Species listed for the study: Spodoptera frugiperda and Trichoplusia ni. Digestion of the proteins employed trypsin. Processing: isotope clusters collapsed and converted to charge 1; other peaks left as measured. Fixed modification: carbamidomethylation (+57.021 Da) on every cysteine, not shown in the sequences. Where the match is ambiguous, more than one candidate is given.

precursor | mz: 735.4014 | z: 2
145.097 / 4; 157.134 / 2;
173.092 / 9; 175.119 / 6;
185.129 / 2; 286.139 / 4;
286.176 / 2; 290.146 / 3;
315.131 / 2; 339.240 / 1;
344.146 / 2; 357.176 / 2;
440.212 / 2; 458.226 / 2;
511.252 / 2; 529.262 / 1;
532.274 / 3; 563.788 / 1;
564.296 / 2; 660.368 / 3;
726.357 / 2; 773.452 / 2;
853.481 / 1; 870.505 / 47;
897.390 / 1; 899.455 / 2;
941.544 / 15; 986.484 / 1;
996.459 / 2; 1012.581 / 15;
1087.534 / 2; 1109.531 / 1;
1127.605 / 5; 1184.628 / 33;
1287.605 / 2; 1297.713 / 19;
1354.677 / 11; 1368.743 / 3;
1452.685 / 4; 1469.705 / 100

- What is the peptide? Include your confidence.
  {"TALGDAAPLKLEDR": "very high"}

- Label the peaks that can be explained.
  145.097: a2+, 157.134: internal AL-CO, 173.092: b2+, 175.119: y1+, 185.129: internal AL, 286.139: internal LGD, 286.176: b3+, 290.146: y2+, 315.131: internal GDAA, 339.240: internal PLK, 357.176: internal ALGD, 440.212: b5-H2O+, 458.226: b5+, 511.252: b6-H2O+, 529.262: b6+, 532.274: y4+, 660.368: y5+, 773.452: y6+, 853.481: y7-NH3+, 870.505: y7+, 941.544: y8+, 1012.581: y9+, 1127.605: y10+, 1184.628: y11+, 1297.713: y12+, 1368.743: y13+

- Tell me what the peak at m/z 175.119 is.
  Assignment for m/z 175.119: y1+, i.e. the last residue (R), charge 1+.

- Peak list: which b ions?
  b2, b3, b5 and b6.

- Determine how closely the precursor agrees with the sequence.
  Error -0.2 ppm vs. calculated m/z 735.4016.